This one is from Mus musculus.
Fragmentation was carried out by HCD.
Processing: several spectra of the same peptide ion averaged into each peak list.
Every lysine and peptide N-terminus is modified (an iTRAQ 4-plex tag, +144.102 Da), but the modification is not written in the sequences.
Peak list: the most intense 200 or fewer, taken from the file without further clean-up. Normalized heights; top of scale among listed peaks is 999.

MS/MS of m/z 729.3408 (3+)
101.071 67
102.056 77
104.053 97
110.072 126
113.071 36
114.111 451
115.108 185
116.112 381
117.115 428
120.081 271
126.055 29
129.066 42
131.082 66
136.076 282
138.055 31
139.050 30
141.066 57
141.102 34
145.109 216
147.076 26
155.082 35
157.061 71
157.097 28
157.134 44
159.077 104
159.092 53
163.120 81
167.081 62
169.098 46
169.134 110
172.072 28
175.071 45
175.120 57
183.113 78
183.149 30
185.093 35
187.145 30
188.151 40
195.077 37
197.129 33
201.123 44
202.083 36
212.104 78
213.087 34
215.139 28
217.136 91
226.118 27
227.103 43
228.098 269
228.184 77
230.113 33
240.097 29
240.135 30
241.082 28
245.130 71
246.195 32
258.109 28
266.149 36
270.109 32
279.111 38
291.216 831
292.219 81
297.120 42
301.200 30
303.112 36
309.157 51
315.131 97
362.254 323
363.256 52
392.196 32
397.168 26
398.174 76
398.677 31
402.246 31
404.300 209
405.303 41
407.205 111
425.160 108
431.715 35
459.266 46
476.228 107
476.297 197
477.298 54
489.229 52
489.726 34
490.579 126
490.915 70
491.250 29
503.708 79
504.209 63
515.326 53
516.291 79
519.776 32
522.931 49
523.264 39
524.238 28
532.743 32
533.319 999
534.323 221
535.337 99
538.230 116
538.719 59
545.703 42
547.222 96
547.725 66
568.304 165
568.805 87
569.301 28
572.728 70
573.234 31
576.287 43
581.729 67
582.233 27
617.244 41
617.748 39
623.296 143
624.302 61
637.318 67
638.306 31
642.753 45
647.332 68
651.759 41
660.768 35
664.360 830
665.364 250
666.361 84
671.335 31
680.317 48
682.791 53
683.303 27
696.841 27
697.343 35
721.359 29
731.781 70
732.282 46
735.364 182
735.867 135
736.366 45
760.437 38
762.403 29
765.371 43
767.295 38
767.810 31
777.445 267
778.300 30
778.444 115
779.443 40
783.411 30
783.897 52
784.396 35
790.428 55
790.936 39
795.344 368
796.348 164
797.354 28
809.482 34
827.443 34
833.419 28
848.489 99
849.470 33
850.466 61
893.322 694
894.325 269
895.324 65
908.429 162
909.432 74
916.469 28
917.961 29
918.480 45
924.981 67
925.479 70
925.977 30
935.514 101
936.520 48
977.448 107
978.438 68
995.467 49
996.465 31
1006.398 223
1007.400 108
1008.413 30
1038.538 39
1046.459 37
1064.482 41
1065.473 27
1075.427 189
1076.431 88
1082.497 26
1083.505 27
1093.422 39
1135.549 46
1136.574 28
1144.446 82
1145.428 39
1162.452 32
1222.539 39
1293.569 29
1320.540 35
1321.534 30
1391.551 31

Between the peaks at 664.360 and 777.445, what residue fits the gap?
A residue mass of 113.084, that of leucine or isoleucine (L/I), matches the observed gap of 113.085.

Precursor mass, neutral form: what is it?
2185.001 Da, found by subtracting 1.00728 from the m/z and multiplying the difference by 3.

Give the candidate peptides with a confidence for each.
FDS(ph)FGDLSSASAIMGNAK
Match probability: 99%
Other possibilities: none in contention

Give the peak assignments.
y4	533.319
y1	291.216
y5	664.360
b6	893.322
tag reporter	114.111
tag reporter	117.115
tag reporter	116.112
b6-H3PO4	795.344
y2	362.254
immonium F	120.081
b6 13C	894.325
y6	777.445
y5 13C	665.364
y4 13C	534.323
intact tag	145.109
y3	476.297
b8-H2O	1075.427
tag reporter	115.108
b6-H3PO4 13C	796.348
b7-H3PO4	908.429
b4-H3PO4	623.296
y6 13C	778.444
b2	407.205
b3-H3PO4	476.228
internal-SA	159.077
y8	935.514
y7	848.489
immonium M	104.053
internal-IM-CO	217.136
b8-H2O 13C	1076.431
y5 13C2	666.361
y1 13C	292.219
y4-NH3	516.291
internal-ASA-H2O	212.104
internal-LS-H2O	183.113
b7-H3PO4 13C	909.432
internal-IM	245.130
internal-SS-H2O	157.061
internal-SA-CO	131.082
b6 13C2	895.324
b4-H3PO4 13C	624.302
internal-SA-H2O	141.066
y3 13C	477.298
y2 13C	363.256
b8-H3PO4	995.467
y8 13C	936.520
b5-H3PO4	680.317
y3-NH3	459.266
y8-NH3	918.480
internal-SS	175.071
internal-LS	201.123
y6 13C2	779.443
internal-MGN	303.112
b11-H2O	1320.540
internal-ASA	230.113
b8-H3PO4 13C	996.465
b11-H2O 13C	1321.534
b5	778.300
b6-H3PO4 13C2	797.354
internal-GN	172.072
b9-H3PO4 13C	1083.505
b9-H3PO4	1082.497
internal-SS-CO	147.076

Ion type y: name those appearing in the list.
y1, y2, y3, y4, y5, y6, y7 and y8.